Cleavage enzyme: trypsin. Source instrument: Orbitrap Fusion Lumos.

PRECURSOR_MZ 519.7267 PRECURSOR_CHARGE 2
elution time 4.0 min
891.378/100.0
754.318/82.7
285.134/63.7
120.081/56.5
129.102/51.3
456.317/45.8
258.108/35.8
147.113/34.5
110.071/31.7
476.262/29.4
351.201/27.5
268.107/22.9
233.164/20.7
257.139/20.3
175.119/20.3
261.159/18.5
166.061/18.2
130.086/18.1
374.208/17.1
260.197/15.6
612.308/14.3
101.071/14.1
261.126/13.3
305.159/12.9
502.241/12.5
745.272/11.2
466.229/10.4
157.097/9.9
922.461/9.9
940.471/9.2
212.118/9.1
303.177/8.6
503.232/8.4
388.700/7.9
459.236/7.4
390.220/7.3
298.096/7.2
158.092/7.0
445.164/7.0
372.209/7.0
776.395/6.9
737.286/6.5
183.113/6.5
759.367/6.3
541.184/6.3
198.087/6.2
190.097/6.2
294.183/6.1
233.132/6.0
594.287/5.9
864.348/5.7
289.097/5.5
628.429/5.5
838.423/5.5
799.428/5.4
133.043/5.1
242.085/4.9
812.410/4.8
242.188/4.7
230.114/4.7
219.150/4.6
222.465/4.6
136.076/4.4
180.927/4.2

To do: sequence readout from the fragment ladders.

Precursor m/z = 519.7267, charge = 2+, neutral mass = 1037.439 Da.

The y ions, taken from the C-terminus, build up from water plus a proton (19.018):
y1 147.113: +128.095 = K
y2 294.183: +147.070 = F
y3 351.201: +57.018 = G
y4 466.229: +115.028 = D
y5 594.287: +128.058 = Q
y6 754.318: +160.031 = C(+57.02)
y7 891.378: +137.060 = H
Remainder from the last y ion to MH+: 147.07 = F

Reading the b ions from the N-terminus, with a proton (1.007) as the start:
b2 285.134: +284.127 = possibly F + H
b3 445.164: +160.030 = C(+57.02)
b 745.272: +300.108 = possibly H + Y, or N + W
MH+ - H2O - last b ion: 275.16 = possibly F + K

So the match is FHC(+57.02)QDGFK, and its mass works out to 1037.439 Da.

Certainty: almost certain
Fragment annotation:
101.071: immonium Q
110.071: immonium H
120.081: immonium F
129.102: y1-18
130.086: y1-17
133.043: immonium C(cam)
147.113: y1
257.139: a2
285.134: b2
289.097: C(+57.02)Q internal
294.183: y2
298.096: HC(+57.02) internal
351.201: y3
445.164: b3
466.229: y4
541.184: HC(+57.02)QD internal
594.287: y5
737.286: y6-17
745.272: b6
754.318: y6
891.378: y7